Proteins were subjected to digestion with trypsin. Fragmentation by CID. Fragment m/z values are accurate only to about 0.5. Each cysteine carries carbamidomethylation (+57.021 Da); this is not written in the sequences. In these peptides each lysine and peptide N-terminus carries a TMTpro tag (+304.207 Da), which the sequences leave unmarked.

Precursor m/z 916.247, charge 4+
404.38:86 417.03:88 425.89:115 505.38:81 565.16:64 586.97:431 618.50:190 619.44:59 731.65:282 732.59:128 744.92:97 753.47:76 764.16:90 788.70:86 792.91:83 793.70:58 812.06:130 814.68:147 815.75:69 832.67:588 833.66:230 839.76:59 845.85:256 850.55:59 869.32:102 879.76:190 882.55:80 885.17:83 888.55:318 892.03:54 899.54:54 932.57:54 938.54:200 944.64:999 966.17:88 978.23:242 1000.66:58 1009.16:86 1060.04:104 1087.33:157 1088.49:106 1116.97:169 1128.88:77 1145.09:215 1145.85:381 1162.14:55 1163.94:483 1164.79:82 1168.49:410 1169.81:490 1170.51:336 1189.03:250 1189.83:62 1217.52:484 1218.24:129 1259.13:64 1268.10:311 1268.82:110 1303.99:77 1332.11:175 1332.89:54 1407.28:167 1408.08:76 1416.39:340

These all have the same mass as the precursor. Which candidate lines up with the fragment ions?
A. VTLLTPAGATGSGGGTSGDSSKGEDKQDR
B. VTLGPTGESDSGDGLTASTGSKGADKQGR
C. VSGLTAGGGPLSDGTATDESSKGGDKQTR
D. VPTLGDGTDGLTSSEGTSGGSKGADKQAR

Option A: VTLLTPAGATGSGGGTSGDSSKGEDKQDR. b and y ions matched in the spectrum: 30 for A, 11 for B, 6 for C and 6 for D.

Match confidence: 0.99
Assigned peaks: 850.55 (y4), 425.89 (y4^2), 879.76 (y10^2), 1009.16 (y13^2), 1060.04 (y14^2), 1116.97 (y16^2), 1145.09 (y17^2), 1189.03 (y18^2), 1217.52 (y19^2), 812.06 (y19^3), 1268.10 (y20^2), 845.85 (y20^3), 869.32 (y21^3), 1332.11 (y22^2), 888.55 (y22^3), 978.23 (y25^3), 1087.33 (y28^3), 404.38 (b1), 505.38 (b2), 618.50 (b3), 731.65 (b4), 832.67 (b5), 1000.66 (b7), 1128.88 (b9), 1268.82 (b11-H2O), 417.03 (b5^2 or y4-H2O^2), 744.92 (y16^3 or b14^2), 764.16 (b15-H2O^2 or y17^3), 792.91 (y18^3 or y8^2), 814.68 (b5-H2O or b16-H2O^2), 619.44 (b3 iso1), 732.59 (b4 iso1), 833.66 (b5 iso1)